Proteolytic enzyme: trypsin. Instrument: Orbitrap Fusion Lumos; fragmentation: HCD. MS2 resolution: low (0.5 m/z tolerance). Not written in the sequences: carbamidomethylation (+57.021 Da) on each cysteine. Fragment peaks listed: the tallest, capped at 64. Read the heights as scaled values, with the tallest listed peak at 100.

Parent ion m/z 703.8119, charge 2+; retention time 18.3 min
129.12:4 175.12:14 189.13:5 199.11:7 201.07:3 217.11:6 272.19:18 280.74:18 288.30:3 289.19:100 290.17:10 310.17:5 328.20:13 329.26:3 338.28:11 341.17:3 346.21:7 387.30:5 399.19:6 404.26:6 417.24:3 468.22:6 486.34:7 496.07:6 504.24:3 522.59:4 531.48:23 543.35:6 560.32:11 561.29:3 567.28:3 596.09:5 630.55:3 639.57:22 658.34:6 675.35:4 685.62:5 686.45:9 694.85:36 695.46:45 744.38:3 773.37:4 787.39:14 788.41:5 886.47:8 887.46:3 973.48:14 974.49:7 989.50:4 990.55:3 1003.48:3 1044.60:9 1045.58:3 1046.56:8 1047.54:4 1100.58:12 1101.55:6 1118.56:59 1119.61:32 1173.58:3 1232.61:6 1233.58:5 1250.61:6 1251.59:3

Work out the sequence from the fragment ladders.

The precursor at m/z 703.8119, charge 2+, has a neutral mass of 1405.609 Da.

y series read C-terminus first; origin at water plus a proton (19.018):
y1 175.12: +156.10 = R
y2 289.19: +114.07 = N
y3 404.26: +115.07 = D
y4 560.32: +156.06 = R
y5 675.35: +115.03 = D
Final y -> MH+: 731.27 = a gap, left open

b fragments, read from the N-terminus, starting with one proton (1.007):
b2 217.11: +216.10 = a gap that could be D + T, or E + S
b3 346.21: +129.10 = E
b4 417.24: +71.03 = A
b5 504.24: +87.00 = S
b ion 1003.48: +499.24 = a gap, left open
b ion 1118.56: +115.08 = D
b ion 1232.61: +114.05 = N
Whole peptide (MH+, less water) minus the last b ion: 156.00 = R

From b 504.24, y 675.35 and the neutral mass: 228.03 = a gap that could be D + L/I, or E + V, or M + P, or N + N

These singly charged ions give only part of the sequence: {216.10}EAS{228.03}DRDNR.

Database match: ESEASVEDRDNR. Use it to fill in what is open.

ES weighs 216.075, for the gap of 216.10.
VE weighs 228.111, for the gap of 228.03.
Peptide mass: 1405.607 Da (calculated).

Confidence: 0.99
Identified fragments: 175.12 -> y1, 189.13 -> a2, 199.11 -> b2-18, 217.11 -> b2, 272.19 -> y2-17, 289.19 -> y2, 328.20 -> b3-18, 346.21 -> b3, 399.19 -> b4-18, 404.26 -> y3, 417.24 -> b4, 486.34 -> b5-18, 504.24 -> b5, 531.48 -> y9^2, 543.35 -> y4-17, 560.32 -> y4, 561.29 -> y4+i, 639.57 -> y11^2, 658.34 -> y5-17, 675.35 -> y5, 694.85 -> prec-18^2, 787.39 -> y6-17, 788.41 -> y6-17+i, 886.47 -> y7-17, 887.46 -> y7-17+i, 973.48 -> y8-17, 974.49 -> y8-17+i, 1003.48 -> b9, 1100.58 -> b10-18, 1118.56 -> b10, 1119.61 -> b10+i, 1173.58 -> y10-17, 1232.61 -> b11, 1233.58 -> b11+i